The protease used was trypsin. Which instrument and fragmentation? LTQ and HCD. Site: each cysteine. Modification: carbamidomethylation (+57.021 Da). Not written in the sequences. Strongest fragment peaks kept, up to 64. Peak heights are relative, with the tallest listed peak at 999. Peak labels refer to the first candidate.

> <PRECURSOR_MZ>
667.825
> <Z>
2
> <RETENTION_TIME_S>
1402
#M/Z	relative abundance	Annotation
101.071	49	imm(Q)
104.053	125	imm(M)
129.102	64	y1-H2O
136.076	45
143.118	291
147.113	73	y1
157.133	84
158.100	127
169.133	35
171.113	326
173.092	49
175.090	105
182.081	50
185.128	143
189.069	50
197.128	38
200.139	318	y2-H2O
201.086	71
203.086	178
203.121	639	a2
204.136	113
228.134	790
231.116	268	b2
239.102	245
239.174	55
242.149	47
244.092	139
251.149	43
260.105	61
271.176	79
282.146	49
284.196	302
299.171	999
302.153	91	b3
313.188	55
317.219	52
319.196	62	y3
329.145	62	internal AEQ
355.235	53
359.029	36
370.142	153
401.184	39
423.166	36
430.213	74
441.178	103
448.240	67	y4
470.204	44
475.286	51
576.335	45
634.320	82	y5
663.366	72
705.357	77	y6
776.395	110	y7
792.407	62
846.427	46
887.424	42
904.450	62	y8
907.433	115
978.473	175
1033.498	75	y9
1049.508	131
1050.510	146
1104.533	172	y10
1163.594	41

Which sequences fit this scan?
MVAEQAAWETAK (prob. 0.99)
Another precursor seems to contribute: GILAADESTGTIGK (2+, m/z 666.85): b2 171.11, y2 204.14, b3 284.20, y3 317.22, b4 355.24, y5 475.29, y6 576.34, y7 663.37, y8 792.41, y9 907.43, y10 978.47, y11 1049.51